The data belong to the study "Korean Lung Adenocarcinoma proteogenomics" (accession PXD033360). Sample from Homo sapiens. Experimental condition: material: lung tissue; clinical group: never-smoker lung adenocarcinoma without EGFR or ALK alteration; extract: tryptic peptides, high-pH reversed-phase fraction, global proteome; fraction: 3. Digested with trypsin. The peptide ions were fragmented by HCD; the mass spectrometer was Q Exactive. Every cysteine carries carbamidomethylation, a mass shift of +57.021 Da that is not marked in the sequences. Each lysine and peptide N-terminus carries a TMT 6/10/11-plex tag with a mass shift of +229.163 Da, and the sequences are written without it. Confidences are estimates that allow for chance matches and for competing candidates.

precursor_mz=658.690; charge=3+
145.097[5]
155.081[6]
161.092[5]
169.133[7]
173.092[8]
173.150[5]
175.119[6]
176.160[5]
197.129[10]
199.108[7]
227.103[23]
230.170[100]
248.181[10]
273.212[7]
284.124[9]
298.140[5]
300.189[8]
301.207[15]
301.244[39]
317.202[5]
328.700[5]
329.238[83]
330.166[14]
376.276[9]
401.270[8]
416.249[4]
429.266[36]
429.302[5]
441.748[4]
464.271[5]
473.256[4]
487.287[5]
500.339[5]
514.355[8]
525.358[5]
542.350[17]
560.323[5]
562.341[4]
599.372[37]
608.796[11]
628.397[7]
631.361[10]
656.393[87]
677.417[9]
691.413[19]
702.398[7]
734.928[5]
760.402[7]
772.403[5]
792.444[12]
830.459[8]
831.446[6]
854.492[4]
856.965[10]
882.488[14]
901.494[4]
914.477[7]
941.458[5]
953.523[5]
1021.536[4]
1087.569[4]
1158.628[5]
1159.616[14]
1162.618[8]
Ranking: {"AQLGGPEAAKSDETAA": "99%"}
Formula: C78[13C]8H142N20[15N]2O30
Backbone bonds with an ion: 12 of 15
Species: Homo sapiens
Precursor neutral mass: 1973.048 Da
Residues whose order the peaks leave open: P6-E7, A9-K10
What each peak is:
145.097[5] none
155.081[6] none
161.092[5] y2
169.133[7] none
173.092[8] none
173.150[5] none
175.119[6] none
176.160[5] none
197.129[10] none
199.108[7] none
227.103[23] none
230.170[100] whole tag
248.181[10] none
273.212[7] a1
284.124[9] int GPE
298.140[5] int PEA
300.189[8] none
301.207[15] b1
301.244[39] none
317.202[5] none
328.700[5] none
329.238[83] none
330.166[14] none
376.276[9] none
401.270[8] a2
416.249[4] none
429.266[36] b2
429.302[5] none
441.748[4] none
464.271[5] none
473.256[4] none
487.287[5] none
500.339[5] int AAK
514.355[8] a3
525.358[5] none
542.350[17] b3
560.323[5] int KSD
562.341[4] none
599.372[37] b4
608.796[11] none
628.397[7] a5
631.361[10] int AKSD
656.393[87] b5
677.417[9] none
691.413[19] b10^2
702.398[7] none
734.928[5] b11^2
760.402[7] none
772.403[5] none
792.444[12] b12^2
830.459[8] none
831.446[6] none
854.492[4] a7
856.965[10] b13^2
882.488[14] b7
901.494[4] none
914.477[7] none
941.458[5] none
953.523[5] b8
1021.536[4] y8
1087.569[4] none
1158.628[5] none
1159.616[14] none
1162.618[8] none